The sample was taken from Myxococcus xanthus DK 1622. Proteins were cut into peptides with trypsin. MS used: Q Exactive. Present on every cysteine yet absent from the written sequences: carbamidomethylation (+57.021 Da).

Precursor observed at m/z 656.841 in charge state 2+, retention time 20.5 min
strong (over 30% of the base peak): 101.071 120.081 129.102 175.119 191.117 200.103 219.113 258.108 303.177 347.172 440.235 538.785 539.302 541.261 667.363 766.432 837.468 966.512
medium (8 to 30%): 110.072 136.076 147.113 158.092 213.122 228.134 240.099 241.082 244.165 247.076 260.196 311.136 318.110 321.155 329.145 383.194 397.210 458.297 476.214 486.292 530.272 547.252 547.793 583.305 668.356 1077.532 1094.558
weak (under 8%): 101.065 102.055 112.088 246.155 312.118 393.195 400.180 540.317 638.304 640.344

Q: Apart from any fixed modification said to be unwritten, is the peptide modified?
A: Nope.

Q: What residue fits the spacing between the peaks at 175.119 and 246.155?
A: Gap 71.036: alanine (A), residue mass 71.037.

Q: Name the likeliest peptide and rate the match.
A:
  FAQEAVQVHGAR [0.99]

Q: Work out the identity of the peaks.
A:
- y8, 837.47
- y1, 175.12
- imm. Q, 101.07
- imm. F, 120.08
- y9, 966.51
- y7, 766.43
- y4, 440.24
- y6, 667.36
- y3, 303.18
- a2, 191.12
- y5, 539.30
- b2, 219.11
- b3, 347.17
- y10-18^2, 538.79
- internal QE, 258.11
- internal AQ, 200.10
- y10, 1094.56
- internal AQE, 329.15
- y1-17, 158.09
- b5, 547.25
- imm. H, 110.07
- b4, 476.21
- y10^2, 547.79
- y10-17, 1077.53
- internal QE-18, 240.10
- internal VQ, 228.13
- y11^2, 583.31
- internal AQE-18, 311.14
- internal AQEA, 400.18
- y2, 246.16
- imm. E, 102.06
- imm. R-17, 112.09

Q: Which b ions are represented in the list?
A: b2, b3, b4 and b5.

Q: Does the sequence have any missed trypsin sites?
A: Zero missed sites.